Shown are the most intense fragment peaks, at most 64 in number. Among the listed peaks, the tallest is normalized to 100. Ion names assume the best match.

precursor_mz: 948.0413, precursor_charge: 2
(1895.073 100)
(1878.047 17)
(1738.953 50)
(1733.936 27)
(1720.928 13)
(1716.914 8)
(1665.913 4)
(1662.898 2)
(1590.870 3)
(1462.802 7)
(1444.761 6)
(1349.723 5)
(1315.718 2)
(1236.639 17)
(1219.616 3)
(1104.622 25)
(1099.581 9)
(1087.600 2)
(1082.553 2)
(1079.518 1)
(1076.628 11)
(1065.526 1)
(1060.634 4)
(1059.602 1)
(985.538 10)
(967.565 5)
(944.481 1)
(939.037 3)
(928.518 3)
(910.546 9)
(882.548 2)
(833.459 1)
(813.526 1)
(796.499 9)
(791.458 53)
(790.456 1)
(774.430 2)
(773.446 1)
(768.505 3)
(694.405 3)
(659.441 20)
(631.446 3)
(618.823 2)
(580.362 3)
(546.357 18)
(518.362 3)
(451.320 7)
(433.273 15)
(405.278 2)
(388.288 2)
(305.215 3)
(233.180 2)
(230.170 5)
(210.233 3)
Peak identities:
* 1895.073 = p
* 791.458 = y4
* 1104.622 = b7
* 659.441 = b3
* 546.357 = b2
* 1236.639 = y8
* 433.273 = b1
* 1076.628 = a7
* 985.538 = y6
* 796.499 = b4
* 1099.581 = y7
* 910.546 = b5
* 1462.802 = y10
* 451.320 = y1
* 1444.761 = b10
* 967.565 = b6
* 1349.723 = y9
* 305.215 = intact tag
* 518.362 = a2
* 694.405 = y3
* 580.362 = y2
* 928.518 = y5
* 631.446 = a3
* 939.037 = p-H2O 2+
* 768.505 = a4
* 1219.616 = y8-NH3
* 1082.553 = y7-NH3
* 1087.600 = b7-NH3
* 618.823 = y8 2+
* 405.278 = a1
* 1315.718 = b9
* 882.548 = a5
* 774.430 = y4-NH3
* 773.446 = y4-H2O
Best candidate: (tmtpro)-QLIHNGHPNEK(tmtpro), 0.99
PTMs: a TMTpro tag on the N-terminus and a TMTpro tag on K11
Formula: C71[13C]14H137N21[15N]4O23
Calculated mass: 1894.0670 Da
Mass error: +0.5 ppm
Explained intensity: 71%
Bonds covered: 10 of 10
Organism: Python bivittatus
Observed mass: 1894.068 Da

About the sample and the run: In terms of species, the sample is from Python bivittatus. The sample: material: heart ventricle tissue; mixed: pooled feeding timepoints (TMT multiplex). Enzyme: trypsin. Acquisition was done on Q Exactive HF-X. Fragments with a clear isotope pattern were recalculated as singly charged ions.